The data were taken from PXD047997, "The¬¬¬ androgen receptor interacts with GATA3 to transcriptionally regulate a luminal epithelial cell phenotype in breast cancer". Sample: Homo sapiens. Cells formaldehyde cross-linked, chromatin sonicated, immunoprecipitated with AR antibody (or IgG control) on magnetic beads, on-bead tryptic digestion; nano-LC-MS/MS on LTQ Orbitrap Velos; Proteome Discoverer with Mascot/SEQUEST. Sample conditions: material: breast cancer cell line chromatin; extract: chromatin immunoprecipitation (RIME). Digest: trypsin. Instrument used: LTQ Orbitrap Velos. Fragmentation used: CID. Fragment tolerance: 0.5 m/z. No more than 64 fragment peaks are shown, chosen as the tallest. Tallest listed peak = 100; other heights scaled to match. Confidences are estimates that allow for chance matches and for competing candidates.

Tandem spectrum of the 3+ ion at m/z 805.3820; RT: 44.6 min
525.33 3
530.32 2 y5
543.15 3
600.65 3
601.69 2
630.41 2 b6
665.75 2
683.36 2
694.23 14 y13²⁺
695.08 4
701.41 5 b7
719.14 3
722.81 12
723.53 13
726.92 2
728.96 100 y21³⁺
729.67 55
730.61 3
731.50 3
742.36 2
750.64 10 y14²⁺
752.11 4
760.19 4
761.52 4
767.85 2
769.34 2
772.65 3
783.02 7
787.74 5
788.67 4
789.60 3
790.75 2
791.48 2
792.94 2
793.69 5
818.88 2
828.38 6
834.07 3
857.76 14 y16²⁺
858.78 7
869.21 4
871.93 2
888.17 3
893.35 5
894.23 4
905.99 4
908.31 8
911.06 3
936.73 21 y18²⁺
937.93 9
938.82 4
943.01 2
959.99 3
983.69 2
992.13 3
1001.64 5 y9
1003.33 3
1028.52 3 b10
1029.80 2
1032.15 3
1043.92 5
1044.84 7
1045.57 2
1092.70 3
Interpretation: DDPSQSAN(deam)VLGEAQKLN(deam)DSQAPK
How sure: 50%
Other candidates: DDPSQSANVLGEAQ(deam)KLN(deam)DSQAPK, probability 30%; DDPSQSAN(deam)VLGEAQ(deam)KLNDSQAPK, probability 10%
The doubt is over which residue is modified.